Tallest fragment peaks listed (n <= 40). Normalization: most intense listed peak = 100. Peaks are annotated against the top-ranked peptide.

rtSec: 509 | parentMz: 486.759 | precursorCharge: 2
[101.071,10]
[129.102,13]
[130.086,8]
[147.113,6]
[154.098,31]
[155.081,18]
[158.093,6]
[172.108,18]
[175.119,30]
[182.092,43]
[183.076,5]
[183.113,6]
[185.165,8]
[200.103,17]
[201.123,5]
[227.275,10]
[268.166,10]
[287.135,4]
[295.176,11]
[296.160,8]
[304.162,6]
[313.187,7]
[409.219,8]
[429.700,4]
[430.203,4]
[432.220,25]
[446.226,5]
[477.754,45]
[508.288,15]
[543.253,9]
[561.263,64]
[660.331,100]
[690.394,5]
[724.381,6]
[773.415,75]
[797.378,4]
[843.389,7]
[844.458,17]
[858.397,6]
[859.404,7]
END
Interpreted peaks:
101.071	a1
158.093	y1-NH3
172.108	a2
175.119	y1
182.092	b2-H2O
183.076	b2-NH3
200.103	b2
287.135	y2-NH3
295.176	b3-H2O
296.160	b3-NH3
304.162	y2
313.187	b3
432.220	y3
477.754	prec-H2O²⁺
543.253	y4-H2O
561.263	y4
660.331	y5
773.415	y6
844.458	y7
Leading candidate: QAIVEQER 0.99
Theoretical neutral mass: 971.5036 Da
Backbone bonds with an ion: 7 of 7
Precursor neutral mass: 971.503 Da
Residues the ladder does not order: none

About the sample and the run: Proteolytic enzyme: trypsin. Fragment ions were generated by HCD.